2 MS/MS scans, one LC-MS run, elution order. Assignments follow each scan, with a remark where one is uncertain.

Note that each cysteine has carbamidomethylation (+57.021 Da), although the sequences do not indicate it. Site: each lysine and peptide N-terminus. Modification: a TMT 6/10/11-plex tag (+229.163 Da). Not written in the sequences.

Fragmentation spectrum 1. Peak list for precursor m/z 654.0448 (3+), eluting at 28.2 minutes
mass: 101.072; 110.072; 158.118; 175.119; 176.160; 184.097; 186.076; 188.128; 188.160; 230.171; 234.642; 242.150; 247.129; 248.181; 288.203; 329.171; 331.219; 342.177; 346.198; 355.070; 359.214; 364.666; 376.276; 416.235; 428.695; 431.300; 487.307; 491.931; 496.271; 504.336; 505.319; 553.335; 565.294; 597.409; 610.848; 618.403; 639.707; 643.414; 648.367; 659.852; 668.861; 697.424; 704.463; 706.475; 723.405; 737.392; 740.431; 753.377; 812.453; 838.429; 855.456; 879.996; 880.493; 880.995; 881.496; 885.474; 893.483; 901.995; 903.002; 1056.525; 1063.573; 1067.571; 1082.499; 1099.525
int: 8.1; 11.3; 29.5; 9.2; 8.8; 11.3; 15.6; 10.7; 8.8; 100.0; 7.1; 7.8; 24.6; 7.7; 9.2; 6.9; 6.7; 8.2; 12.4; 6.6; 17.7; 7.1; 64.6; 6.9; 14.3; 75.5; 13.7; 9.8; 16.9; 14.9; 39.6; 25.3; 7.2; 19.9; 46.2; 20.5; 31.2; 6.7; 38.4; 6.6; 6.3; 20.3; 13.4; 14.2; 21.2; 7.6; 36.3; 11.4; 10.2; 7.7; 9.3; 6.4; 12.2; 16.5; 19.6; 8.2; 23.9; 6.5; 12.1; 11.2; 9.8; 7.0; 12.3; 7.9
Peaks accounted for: nothing assigned
First choice: unassigned

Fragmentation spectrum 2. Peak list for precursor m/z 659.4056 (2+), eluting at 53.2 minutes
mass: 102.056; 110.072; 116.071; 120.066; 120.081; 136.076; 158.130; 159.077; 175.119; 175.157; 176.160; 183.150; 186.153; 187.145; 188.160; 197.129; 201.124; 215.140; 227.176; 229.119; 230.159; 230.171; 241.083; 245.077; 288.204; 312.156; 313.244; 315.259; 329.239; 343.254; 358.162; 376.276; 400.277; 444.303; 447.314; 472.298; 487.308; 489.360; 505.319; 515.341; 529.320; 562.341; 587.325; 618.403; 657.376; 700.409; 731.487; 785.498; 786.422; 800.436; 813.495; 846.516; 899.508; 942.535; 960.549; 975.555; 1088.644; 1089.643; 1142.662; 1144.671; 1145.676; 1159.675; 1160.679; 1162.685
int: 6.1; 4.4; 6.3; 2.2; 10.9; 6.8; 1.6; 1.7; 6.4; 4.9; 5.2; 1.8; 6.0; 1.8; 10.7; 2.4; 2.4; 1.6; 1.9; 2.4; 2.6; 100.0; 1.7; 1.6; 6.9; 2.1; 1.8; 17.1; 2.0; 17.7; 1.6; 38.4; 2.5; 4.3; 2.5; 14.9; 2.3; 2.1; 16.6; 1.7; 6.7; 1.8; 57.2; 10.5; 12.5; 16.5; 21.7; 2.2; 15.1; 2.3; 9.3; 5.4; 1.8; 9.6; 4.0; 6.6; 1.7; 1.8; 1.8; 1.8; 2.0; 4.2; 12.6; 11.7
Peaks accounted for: 376.276 = y1 | 505.319 = y2 | 618.403 = y3 | 731.487 = y4 | 846.516 = y5 | 975.555 = y6 | 343.254 = b1 | 472.298 = b2 | 587.325 = b3 | 700.409 = b4 | 813.495 = b5 | 942.535 = b6 | 487.308 = y2-H2O | 315.259 = a1 | 444.303 = a2 | 785.498 = a5 | 201.124 = int. DL-CO | 227.176 = int. LL | 229.119 = int. DL | 245.077 = int. ED | 358.162 = int. EDL | 102.056 = Imm-E | 230.171 = cleaved tag
First choice: LEDLLEK
Probability correct: 30%
Close rivals: IEDLIEK (prob. 30%); LEDIIEK (prob. 30%)
Leucine and isoleucine cannot be told apart here.

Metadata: In terms of species, the sample is from Mus musculus. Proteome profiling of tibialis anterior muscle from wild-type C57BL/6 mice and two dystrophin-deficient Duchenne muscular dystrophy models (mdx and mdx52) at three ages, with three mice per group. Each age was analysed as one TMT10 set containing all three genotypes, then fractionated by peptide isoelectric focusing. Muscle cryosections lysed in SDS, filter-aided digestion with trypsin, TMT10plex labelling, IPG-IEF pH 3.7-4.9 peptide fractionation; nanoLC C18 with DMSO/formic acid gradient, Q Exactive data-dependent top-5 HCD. Experimental condition: strain: C57BL/6 background; material: tibialis anterior muscle; health: mixed: healthy and Duchenne muscular dystrophy models; time: 80 weeks of age; multiplexed genotypes: wild type, mdx, mdx52 (3 mice each); fraction: IEF fraction 28. The protein sample was treated with trypsin for digestion. The measurements used Q Exactive as the mass spectrometer and HCD for fragmentation.